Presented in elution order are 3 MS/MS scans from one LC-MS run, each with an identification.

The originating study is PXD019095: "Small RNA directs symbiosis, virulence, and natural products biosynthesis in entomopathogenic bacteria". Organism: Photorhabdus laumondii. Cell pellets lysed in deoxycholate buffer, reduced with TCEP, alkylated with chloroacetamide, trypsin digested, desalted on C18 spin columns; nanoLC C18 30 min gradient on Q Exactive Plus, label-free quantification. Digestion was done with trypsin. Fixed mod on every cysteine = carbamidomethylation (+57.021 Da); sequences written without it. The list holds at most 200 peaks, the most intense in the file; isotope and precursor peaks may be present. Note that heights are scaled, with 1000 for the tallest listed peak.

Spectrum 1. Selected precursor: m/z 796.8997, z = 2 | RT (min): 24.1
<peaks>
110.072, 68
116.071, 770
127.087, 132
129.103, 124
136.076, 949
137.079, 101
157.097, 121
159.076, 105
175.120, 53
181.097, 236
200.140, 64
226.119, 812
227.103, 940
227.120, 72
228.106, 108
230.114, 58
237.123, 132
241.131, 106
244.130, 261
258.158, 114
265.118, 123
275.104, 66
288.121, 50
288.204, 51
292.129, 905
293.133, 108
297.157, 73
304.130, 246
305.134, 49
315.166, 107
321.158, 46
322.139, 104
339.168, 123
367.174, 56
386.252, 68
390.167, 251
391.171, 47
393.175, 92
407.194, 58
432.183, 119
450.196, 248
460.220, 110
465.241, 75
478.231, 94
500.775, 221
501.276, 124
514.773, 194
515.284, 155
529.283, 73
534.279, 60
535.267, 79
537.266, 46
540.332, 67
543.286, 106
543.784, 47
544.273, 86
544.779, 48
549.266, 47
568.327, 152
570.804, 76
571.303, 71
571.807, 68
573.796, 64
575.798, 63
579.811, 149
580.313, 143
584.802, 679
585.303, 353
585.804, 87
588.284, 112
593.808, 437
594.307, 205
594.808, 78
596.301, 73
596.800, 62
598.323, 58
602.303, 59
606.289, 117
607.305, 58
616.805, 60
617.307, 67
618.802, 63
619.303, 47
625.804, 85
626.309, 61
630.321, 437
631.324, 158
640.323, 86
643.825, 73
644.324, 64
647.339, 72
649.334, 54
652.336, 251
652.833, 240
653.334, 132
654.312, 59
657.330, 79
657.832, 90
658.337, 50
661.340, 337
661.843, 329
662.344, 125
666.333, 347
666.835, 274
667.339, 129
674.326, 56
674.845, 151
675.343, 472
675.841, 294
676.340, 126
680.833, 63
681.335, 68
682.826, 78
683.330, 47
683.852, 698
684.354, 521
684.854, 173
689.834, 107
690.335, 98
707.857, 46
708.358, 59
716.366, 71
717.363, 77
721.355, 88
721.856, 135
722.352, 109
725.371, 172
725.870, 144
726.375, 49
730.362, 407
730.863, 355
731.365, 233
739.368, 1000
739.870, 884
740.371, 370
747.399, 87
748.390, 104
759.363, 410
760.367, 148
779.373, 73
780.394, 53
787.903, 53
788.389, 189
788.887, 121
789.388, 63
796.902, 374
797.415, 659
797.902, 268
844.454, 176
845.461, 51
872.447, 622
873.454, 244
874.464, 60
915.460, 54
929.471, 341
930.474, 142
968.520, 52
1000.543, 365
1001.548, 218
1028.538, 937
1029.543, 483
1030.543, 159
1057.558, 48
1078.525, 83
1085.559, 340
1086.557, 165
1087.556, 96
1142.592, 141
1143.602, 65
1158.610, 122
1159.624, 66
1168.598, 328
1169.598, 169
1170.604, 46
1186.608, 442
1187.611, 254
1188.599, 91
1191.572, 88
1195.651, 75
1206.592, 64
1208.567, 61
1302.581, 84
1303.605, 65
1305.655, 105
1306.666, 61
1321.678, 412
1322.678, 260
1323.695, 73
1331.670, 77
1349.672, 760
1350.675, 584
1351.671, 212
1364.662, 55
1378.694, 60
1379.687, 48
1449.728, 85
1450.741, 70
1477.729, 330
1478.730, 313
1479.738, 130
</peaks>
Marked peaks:
  116.07 y1
  129.10 int. GV-CO
  136.08 immonium Y
  137.08 immonium Y M+1
  157.10 int. GV
  159.08 int. GT
  226.12 y2-H2O
  227.10 y2-NH3
  227.12 y2-H2O M+1
  228.11 y2-NH3 M+1
  237.12 int. TY-CO
  241.13 b2-NH3
  244.13 y2
  258.16 b2
  265.12 int. TY
  292.13 int. YQ
  293.13 int. YQ M+1
  304.13 int. GTY-H2O
  305.13 int. GTY-H2O M+1
  315.17 int. GVGT
  322.14 int. GTY
  386.25 b3
  390.17 y3-NH3
  391.17 y3-NH3 M+1
  393.18 int. TYQ
  407.19 y3
  450.20 int. GTYQ
  465.24 b8²⁺
  514.77 b9²⁺
  534.28 b10-H2O²⁺
  543.29 b10²⁺
  543.78 b10²⁺ M+1
  584.80 b11-H2O²⁺
  585.30 b11-H2O²⁺ M+1
  585.80 b11-H2O²⁺ M+2
  593.81 b11²⁺
  594.31 b11²⁺ M+1
  594.81 b11²⁺ M+2
  630.32 b5
  631.32 b5 M+1
  666.33 b12-H2O²⁺
  666.84 b12-H2O²⁺ M+1
  667.34 b12-H2O²⁺ M+2
  675.34 b12²⁺
  675.84 b12²⁺ M+1
  676.34 b12²⁺ M+2
  721.36 y7
  730.36 b13-H2O²⁺
  730.86 b13-H2O²⁺ M+1
  731.37 a6
  739.37 b13²⁺
  739.87 b13²⁺ M+1
  740.37 b13²⁺ M+2
  759.36 b6
  760.37 b6 M+1
  788.39 p-NH3²⁺
  788.89 p-NH3²⁺ M+1
  789.39 p-NH3²⁺ M+2
  796.90 p²⁺
  797.42 p²⁺ M+1
  844.45 a7
  845.46 a7 M+1
  872.45 b7
  873.45 b7 M+1
  874.46 b7 M+2
  929.47 b8
  930.47 b8 M+1
  1000.54 a9
  1001.55 a9 M+1
  1028.54 b9
  1029.54 b9 M+1
  1030.54 b9 M+2
  1057.56 a10
  1085.56 b10
  1086.56 b10 M+1
  1087.56 b10 M+2
  1158.61 a11
  1159.62 a11 M+1
  1168.60 b11-H2O
  1169.60 b11-H2O M+1
  1170.60 b11-H2O M+2
  1186.61 b11
  1187.61 b11 M+1
  1188.60 b11 M+2
  1321.68 a12
  1322.68 a12 M+1
  1323.70 a12 M+2
  1331.67 b12-H2O
  1349.67 b12
  1350.68 b12 M+1
  1351.67 b12 M+2
  1449.73 a13
  1450.74 a13 M+1
  1477.73 b13
  1478.73 b13 M+1
  1479.74 b13 M+2
Candidate peptides:
  TRKEDEIGVGTYQP, probability 99%

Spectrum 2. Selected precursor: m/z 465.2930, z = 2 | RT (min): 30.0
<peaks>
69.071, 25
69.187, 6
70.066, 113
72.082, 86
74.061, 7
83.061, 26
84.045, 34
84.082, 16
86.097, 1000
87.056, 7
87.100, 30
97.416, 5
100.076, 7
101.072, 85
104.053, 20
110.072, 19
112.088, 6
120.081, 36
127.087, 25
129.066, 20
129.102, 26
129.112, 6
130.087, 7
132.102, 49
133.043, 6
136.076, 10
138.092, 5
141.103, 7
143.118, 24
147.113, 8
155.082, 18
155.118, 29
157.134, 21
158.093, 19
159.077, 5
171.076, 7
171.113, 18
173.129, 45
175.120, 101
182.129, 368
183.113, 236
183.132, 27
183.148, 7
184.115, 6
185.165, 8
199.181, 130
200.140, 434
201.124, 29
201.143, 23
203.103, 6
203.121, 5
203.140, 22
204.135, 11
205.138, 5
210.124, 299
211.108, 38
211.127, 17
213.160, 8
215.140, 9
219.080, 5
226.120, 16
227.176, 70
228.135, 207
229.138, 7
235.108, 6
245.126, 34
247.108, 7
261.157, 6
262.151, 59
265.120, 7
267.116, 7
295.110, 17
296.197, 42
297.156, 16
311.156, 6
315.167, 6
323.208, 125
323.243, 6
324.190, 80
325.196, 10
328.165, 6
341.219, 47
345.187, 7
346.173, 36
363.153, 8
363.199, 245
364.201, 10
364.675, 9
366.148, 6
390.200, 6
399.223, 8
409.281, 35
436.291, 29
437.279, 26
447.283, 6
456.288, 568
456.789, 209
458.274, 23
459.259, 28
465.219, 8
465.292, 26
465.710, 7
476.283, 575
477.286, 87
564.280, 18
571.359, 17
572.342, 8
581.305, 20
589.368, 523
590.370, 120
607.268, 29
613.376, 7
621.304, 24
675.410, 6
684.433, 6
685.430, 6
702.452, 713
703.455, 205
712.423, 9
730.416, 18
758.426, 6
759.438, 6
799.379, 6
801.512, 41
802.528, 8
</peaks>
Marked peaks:
  72.08 immonium V
  74.06 immonium T
  84.05 immonium Q-NH3
  86.10 immonium L/I
  87.10 immonium L/I M+1
  101.07 a1
  112.09 immonium R-NH3
  129.11 immonium R
  158.09 y1-NH3
  175.12 y1
  185.17 int. VI-CO
  199.18 int. II-CO
  200.14 a2
  201.14 a2 M+1
  210.12 b2-H2O
  211.11 b2-NH3
  211.13 b2-H2O M+1
  213.16 int. VI
  215.14 int. LT
  227.18 int. II
  228.14 b2
  229.14 b2 M+1
  245.13 y2-NH3
  262.15 y2
  323.21 b3-H2O
  324.19 b3-NH3
  325.20 b3-NH3 M+1
  341.22 b3
  345.19 y3-H2O
  346.17 y3-NH3
  363.20 y3
  364.20 y3 M+1
  436.29 b4-H2O
  437.28 b4-NH3
  456.29 p-H2O²⁺
  456.79 p-H2O²⁺ M+1
  458.27 y4-H2O
  459.26 y4-NH3
  465.29 p²⁺
  476.28 y4
  477.29 y4 M+1
  571.36 y5-H2O
  572.34 y5-NH3
  589.37 y5
  590.37 y5 M+1
  685.43 y6-NH3
  702.45 y6
  703.46 y6 M+1
  801.51 y7
  802.53 y7 M+1
Candidate peptides:
  QVIILTSR, probability 99%

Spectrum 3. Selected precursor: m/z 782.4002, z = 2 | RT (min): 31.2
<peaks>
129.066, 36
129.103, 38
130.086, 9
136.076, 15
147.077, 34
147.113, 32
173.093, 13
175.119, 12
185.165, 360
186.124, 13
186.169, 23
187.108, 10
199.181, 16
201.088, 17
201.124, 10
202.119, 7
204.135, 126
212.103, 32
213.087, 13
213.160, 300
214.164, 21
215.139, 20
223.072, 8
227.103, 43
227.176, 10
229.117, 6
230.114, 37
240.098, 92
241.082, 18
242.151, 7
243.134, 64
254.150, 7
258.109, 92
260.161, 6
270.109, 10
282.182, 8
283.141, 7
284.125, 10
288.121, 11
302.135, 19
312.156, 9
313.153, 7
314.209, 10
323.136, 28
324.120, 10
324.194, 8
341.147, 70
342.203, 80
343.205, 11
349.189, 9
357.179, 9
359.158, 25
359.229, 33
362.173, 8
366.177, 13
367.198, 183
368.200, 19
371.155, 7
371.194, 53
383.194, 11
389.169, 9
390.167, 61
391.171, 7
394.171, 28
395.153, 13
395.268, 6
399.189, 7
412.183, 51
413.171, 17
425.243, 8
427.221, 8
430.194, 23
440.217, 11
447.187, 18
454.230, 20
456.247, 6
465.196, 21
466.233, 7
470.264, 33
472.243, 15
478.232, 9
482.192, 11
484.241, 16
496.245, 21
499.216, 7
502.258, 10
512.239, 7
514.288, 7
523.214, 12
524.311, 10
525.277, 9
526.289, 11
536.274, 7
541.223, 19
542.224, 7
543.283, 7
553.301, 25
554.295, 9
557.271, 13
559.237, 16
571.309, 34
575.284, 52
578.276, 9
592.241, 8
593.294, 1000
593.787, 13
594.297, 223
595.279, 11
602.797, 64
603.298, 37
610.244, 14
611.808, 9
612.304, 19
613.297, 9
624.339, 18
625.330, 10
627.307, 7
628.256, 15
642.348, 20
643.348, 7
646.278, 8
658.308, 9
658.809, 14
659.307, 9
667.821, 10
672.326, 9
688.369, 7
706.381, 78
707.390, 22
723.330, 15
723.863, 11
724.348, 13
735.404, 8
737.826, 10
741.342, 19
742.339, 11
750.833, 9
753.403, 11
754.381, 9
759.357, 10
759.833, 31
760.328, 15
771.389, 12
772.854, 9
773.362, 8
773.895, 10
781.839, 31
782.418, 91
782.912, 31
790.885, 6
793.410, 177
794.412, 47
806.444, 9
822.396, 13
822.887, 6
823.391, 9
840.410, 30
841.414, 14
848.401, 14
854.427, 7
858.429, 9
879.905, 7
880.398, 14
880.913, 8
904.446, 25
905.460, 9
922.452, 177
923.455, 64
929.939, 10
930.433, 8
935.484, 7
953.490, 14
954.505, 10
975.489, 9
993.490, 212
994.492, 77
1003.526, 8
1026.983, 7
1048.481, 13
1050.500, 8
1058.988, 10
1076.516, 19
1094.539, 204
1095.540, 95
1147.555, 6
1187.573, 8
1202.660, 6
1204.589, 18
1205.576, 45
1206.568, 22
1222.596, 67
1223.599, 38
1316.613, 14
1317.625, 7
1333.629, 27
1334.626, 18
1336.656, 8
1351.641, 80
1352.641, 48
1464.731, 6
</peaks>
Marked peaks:
  129.10 y1-H2O
  130.09 y1-NH3
  136.08 immonium Y
  147.11 y1
  173.09 int. TA
  185.17 a2
  186.12 y2-H2O
  186.17 a2 M+1
  187.11 y2-NH3
  201.09 int. AE
  201.12 int. SI
  202.12 int. QT-CO
  204.14 y2
  212.10 int. QT-H2O
  213.16 b2
  214.16 b2 M+1
  215.14 int. LE-CO
  227.10 int. PE
  230.11 int. QT
  240.10 int. EQ-H2O
  243.13 int. LE
  258.11 int. EQ
  270.11 int. AES-H2O
  284.13 int. TAE-H2O
  288.12 int. AES
  302.14 int. TAE
  314.21 a3
  324.19 b3-H2O
  341.15 int. EQT-H2O
  342.20 b3
  343.21 b3 M+1
  349.19 y3-H2O
  359.16 int. EQT
  367.20 y3
  368.20 y3 M+1
  371.19 int. LEQ
  389.17 int. TAES
  390.17 int. PEY
  391.17 int. PEY M+1
  427.22 int. ESIP
  430.19 int. EQTA
  447.19 int. PEYG
  470.26 b4
  472.24 int. LEQT
  478.23 y4-H2O
  496.25 y4
  553.30 b5-H2O
  554.30 b5-H2O M+1
  571.31 b5
  575.28 y5-H2O
  593.29 y5
  594.30 y5 M+1
  602.80 y11-H2O²⁺
  603.30 y11-H2O²⁺ M+1
  611.81 y11²⁺
  624.34 b6-H2O
  642.35 b6
  643.35 b6 M+1
  688.37 y6-H2O
  706.38 y6
  707.39 y6 M+1
  723.86 y13-H2O²⁺
  724.35 y13-NH3²⁺
  771.39 b7
  793.41 y7
  794.41 y7 M+1
  840.41 b8-H2O
  841.41 b8-H2O M+1
  858.43 b8
  904.45 y8-H2O
  905.46 y8-H2O M+1
  922.45 y8
  923.46 y8 M+1
  953.49 b9-H2O
  954.51 b9-H2O M+1
  993.49 y9
  994.49 y9 M+1
  1094.54 y10
  1095.54 y10 M+1
  1204.59 y11-H2O
  1205.58 y11-NH3
  1206.57 y11-NH3 M+1
  1222.60 y11
  1223.60 y11 M+1
  1333.63 y12-H2O
  1334.63 y12-H2O M+1
  1351.64 y12
  1352.64 y12 M+1
  1464.73 y13
Candidate peptides:
  VLEQTAESIPEYGK, probability 99%